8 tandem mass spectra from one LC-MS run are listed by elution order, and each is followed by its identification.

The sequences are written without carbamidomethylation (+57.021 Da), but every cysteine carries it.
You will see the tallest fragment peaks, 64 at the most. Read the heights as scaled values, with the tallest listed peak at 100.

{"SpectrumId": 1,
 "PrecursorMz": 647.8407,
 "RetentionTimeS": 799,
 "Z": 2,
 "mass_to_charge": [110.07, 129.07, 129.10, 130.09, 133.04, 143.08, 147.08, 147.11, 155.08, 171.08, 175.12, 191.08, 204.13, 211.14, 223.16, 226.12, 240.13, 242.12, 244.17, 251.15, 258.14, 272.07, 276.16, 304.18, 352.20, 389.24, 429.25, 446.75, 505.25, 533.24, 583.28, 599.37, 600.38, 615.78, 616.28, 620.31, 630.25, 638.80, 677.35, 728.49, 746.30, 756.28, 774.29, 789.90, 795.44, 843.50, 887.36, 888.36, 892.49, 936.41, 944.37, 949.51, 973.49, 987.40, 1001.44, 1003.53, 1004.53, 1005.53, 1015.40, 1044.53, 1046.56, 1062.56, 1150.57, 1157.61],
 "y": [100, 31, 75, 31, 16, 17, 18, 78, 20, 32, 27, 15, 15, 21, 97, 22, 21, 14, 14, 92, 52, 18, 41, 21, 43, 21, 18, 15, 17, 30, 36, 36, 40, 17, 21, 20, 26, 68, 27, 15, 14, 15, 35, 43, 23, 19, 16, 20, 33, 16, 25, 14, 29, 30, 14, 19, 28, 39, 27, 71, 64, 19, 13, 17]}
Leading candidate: HLAGPDSQLGTAK
Conf.: 0.90
Next best: -
Marked peaks: y1 at 147.11 | y10 at 973.49 | y11 at 1044.53 | y12 at 1157.61 | b2 at 251.15 | y1-H2O at 129.10 | y1-NH3 at 130.09 | b3-H2O at 304.18 | a2 at 223.16 | AGP internal at 226.12 | imm(H) at 110.07

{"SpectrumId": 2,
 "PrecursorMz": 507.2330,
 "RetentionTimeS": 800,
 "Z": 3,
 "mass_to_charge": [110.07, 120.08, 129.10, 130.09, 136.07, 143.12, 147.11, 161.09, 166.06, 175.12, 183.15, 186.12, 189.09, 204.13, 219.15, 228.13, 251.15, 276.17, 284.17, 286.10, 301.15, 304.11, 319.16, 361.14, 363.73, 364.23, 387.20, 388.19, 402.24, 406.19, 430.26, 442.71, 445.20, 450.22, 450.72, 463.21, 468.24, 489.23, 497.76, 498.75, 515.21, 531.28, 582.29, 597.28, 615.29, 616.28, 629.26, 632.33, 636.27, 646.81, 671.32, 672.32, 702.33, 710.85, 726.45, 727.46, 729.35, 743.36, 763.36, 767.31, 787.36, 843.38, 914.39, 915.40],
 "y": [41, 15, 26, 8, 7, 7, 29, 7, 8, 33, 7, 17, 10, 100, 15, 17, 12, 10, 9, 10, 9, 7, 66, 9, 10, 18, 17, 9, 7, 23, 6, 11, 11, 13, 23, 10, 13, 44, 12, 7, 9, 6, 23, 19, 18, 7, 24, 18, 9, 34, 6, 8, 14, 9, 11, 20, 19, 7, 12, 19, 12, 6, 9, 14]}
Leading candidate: RDQDNMQTELNR
Conf.: 0.90
Next best: -
Marked peaks: y1 at 175.12 | y3 at 402.24 | y4 at 531.28 | y5 at 632.33 | b4 at 515.21 | b5 at 629.26 | b10^2+ at 616.28 | y6-NH3 at 743.36

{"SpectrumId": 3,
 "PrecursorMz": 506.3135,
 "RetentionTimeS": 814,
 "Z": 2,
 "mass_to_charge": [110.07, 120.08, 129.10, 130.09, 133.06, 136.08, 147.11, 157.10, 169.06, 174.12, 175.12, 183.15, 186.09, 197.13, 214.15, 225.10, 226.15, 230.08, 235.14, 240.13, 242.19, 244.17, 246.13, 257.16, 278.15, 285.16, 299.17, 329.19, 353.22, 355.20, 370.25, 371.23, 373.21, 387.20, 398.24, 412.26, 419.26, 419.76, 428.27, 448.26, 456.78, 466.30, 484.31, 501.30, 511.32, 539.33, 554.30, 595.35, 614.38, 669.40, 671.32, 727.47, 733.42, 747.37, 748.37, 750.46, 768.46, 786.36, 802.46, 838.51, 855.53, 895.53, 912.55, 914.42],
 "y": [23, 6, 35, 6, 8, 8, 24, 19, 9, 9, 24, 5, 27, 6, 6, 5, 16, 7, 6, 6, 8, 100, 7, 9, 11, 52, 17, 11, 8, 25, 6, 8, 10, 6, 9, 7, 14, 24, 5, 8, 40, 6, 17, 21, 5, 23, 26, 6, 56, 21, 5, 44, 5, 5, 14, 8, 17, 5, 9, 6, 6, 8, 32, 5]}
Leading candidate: VGQILKEPK
Conf.: 0.99
Next best: -
Marked peaks: y1 at 147.11 | y2 at 244.17 | y3 at 373.21 | y4 at 501.30 | y5 at 614.38 | y6 at 727.47 | y7 at 855.53 | y7^2+ at 428.27 | y8 at 912.55 | y8^2+ at 456.78 | b2 at 157.10 | b3 at 285.16 | b4 at 398.24 | b5 at 511.32 | b7 at 768.46 | y1-NH3 at 130.09 | y2-H2O at 226.15 | y3-H2O at 355.20 | y7-H2O^2+ at 419.26 | y7-NH3^2+ at 419.76 | y8-NH3 at 895.53 | y8-NH3^2+ at 448.26 | a2 at 129.10 | a3 at 257.16 | a4 at 370.25 | GQ internal at 186.09 | LK internal at 242.19 | GQI internal at 299.17 | LKE-H2O internal at 353.22 | LKE internal at 371.23 | GQIL internal at 412.26 | ILKE internal at 484.31

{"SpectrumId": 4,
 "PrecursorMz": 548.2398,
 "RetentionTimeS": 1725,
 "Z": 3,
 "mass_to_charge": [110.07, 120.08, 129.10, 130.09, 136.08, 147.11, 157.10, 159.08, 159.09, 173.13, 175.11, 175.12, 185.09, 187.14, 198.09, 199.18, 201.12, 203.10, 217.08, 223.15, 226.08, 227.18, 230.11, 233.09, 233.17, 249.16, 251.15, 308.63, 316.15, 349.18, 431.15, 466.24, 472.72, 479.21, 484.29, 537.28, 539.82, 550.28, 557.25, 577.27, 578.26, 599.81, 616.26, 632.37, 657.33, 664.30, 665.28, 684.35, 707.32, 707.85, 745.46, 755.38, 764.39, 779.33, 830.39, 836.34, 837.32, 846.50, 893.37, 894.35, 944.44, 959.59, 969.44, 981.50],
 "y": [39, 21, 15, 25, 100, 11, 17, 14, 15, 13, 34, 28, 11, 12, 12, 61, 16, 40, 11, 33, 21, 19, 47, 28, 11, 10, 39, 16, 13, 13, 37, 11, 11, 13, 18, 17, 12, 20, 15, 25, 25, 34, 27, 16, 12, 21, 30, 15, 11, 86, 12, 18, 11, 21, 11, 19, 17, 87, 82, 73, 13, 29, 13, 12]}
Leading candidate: EGYYWNTIHGSCR
Conf.: 0.90
Next best: -
Marked peaks: y1 at 175.12 | y4 at 479.21 | y5 at 616.26 | y5^2+ at 308.63 | y7 at 830.39 | y8 at 944.44 | y8^2+ at 472.72 | y9-NH3^2+ at 557.25 | a2 at 159.08 | imm(H) at 110.07 | imm(Y) at 136.08 | imm(W) at 159.09

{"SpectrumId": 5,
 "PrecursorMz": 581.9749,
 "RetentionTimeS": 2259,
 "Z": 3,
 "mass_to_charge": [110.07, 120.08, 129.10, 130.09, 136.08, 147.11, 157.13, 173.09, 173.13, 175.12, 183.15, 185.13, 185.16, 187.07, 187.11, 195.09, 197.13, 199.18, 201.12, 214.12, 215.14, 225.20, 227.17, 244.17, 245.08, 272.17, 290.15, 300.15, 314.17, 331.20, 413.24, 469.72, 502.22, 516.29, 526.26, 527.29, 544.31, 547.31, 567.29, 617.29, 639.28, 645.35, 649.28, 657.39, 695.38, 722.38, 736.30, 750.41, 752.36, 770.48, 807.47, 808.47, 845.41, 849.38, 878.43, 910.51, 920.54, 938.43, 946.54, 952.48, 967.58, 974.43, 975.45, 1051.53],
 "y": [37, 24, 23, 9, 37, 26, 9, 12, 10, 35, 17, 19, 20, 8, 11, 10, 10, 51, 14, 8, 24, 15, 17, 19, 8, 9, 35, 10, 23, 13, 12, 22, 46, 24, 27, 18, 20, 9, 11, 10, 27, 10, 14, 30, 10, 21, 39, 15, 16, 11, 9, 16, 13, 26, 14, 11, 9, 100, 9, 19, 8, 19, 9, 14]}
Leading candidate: KSSEQGLDELINVSPK
Conf.: 0.99
Next best: -
Marked peaks: y1 at 147.11 | y2 at 244.17 | y3 at 331.20 | y5 at 544.31 | y6 at 657.39 | y7 at 770.48 | b6 at 617.29 | b8 at 845.41 | b9 at 974.43 | y1-H2O at 129.10 | y1-NH3 at 130.09 | y3-NH3 at 314.17 | y4-NH3 at 413.24

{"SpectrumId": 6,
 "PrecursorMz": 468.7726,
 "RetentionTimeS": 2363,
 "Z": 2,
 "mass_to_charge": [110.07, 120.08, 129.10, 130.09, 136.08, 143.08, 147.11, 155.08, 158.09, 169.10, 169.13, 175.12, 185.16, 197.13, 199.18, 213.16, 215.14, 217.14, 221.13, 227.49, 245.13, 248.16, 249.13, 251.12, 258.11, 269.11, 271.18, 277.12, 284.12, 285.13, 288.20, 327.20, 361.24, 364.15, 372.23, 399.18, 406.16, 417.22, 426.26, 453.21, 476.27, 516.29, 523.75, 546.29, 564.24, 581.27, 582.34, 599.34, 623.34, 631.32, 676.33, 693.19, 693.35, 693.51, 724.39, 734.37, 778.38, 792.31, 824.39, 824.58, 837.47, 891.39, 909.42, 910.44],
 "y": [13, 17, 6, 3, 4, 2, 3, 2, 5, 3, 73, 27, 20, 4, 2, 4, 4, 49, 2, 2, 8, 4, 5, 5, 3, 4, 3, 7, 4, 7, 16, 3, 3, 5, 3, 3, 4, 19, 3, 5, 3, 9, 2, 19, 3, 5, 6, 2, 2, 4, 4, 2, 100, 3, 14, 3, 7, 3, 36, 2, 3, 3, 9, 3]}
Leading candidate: VLTFDLTK
Conf.: 0.90
Next best: -
Marked peaks: y1 at 147.11 | y2 at 248.16 | y3 at 361.24 | y4 at 476.27 | y5 at 623.34 | y6 at 724.39 | y7 at 837.47 | b2 at 213.16 | y1-H2O at 129.10 | y1-NH3 at 130.09 | a2 at 185.16 | imm(F) at 120.08
Probably co-isolated: VNFHMFDVGGQR/3 at m/z 469.56, with y1 at 175.12 | y5 at 516.29 | y6 at 631.32 | y7 at 778.38 | y8 at 909.42

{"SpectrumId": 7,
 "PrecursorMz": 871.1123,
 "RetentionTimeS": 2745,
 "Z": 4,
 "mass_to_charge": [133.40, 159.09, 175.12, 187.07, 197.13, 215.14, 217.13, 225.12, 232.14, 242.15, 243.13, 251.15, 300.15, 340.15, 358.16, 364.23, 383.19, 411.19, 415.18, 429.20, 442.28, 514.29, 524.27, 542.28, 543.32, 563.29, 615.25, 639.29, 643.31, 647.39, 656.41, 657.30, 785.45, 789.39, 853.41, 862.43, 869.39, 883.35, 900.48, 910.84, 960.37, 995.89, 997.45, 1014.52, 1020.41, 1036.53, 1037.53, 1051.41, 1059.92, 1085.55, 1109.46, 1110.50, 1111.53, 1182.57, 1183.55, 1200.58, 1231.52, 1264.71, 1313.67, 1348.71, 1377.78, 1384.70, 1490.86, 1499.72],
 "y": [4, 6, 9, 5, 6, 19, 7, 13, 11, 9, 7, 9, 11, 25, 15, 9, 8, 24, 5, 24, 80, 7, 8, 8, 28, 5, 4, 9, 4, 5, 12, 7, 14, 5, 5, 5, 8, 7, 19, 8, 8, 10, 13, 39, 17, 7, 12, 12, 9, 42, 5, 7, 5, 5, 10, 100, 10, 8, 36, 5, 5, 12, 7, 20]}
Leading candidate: LQSGAWGCCPFVQAVCCEDHVHCCPSGFR
Conf.: 0.90
Next best: -
Marked peaks: y1 at 175.12 | y5 at 563.29 | y7 at 883.35 | y14^2+ at 910.84 | y15^2+ at 960.37 | y16^2+ at 995.89 | y17^2+ at 1059.92 | y18^2+ at 1109.46 | b2 at 242.15 | b6 at 643.31 | b9 at 1020.41 | b21^2+ at 1231.52 | y17-NH3^2+ at 1051.41 | b2-NH3 at 225.12 | imm(W) at 159.09

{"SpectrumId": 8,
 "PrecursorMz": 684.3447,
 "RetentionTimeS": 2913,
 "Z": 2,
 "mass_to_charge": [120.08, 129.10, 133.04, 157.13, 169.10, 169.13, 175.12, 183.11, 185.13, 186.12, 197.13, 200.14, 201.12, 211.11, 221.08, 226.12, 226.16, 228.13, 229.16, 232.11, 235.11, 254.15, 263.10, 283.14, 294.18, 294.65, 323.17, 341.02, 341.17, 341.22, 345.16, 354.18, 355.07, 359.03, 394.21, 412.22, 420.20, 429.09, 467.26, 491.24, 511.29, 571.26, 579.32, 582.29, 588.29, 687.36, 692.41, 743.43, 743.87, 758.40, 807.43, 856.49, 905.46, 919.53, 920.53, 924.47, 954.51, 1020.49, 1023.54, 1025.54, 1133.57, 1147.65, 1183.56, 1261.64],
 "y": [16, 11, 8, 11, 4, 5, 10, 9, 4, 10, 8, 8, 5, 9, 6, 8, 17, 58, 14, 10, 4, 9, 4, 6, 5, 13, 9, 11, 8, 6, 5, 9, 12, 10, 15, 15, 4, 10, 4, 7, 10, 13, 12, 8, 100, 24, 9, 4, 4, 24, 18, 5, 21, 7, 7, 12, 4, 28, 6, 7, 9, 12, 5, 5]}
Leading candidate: ALCVDTSLDVFK
Conf.: 0.90
Next best: -
Marked peaks: y2 at 294.18 | y8 at 924.47 | y9 at 1023.54 | y10 at 1183.56 | b2 at 185.13 | b3 at 345.16 | y1-H2O at 129.10 | a2 at 157.13 | imm(F) at 120.08 | imm(C(cam)) at 133.04

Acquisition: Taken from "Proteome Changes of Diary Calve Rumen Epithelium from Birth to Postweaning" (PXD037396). Species: Bos taurus. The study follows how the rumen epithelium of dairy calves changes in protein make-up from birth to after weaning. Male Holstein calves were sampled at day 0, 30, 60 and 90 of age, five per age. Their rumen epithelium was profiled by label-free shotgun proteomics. Sample details: strain: Holstein; material: rumen epithelium. Proteins were cut into peptides with trypsin. Instrument = Q Exactive HF; fragmentation = HCD.